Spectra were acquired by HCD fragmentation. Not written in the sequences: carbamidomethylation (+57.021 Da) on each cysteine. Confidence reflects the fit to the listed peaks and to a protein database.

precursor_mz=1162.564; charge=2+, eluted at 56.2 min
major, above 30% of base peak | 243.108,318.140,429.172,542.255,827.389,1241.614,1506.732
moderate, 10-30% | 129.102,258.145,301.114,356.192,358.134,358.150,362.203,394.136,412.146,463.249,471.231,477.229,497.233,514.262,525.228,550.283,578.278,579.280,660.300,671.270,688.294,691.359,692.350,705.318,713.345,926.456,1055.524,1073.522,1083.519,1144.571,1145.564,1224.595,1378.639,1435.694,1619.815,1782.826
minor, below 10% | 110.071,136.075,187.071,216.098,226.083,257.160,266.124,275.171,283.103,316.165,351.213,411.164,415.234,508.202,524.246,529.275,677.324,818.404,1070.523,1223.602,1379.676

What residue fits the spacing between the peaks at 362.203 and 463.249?
They sit 101.046 apart, and that matches threonine (T) (residue mass 101.048).

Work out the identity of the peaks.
[(110.071, "imm. H"), (129.102, "y1-H2O"), (136.075, "imm. Y"), (187.071, "b2"), (216.098, "int SQ"), (243.108, "int NQ"), (257.160, "y2-H2O"), (258.145, "y2-NH3"), (266.124, "int AGH"), (275.171, "y2"), (283.103, "b3-H2O"), (301.114, "b3"), (316.165, "int PAF"), (356.192, "int NQI"), (358.134, "int DNQ"), (362.203, "y3"), (411.164, "b4-H2O"), (412.146, "b4-NH3"), (415.234, "int PAFV"), (429.172, "b4"), (463.249, "y4"), (514.262, "a5"), (524.246, "b5-H2O"), (525.228, "b5-NH3"), (529.275, "int PAFVN"), (542.255, "b5"), (550.283, "y5"), (677.324, "a6"), (688.294, "b6-NH3"), (705.318, "b6"), (713.345, "y6"), (818.404, "b7"), (827.389, "y7"), (926.456, "y8"), (1055.524, "a10"), (1073.522, "y9"), (1083.519, "b10"), (1144.571, "y10"), (1223.602, "y11-H2O"), (1224.595, "y11-NH3"), (1241.614, "y11"), (1435.694, "y13"), (1506.732, "y14"), (1619.815, "y15")]

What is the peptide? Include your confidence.
ADNQIYIAGHPAFVNYSTSQK
Confidence: very high, 99%
Could also be: none

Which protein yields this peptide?
Heterogeneous nuclear ribonucleoprotein L (HNRNPL, P14866), residues 158 to 178.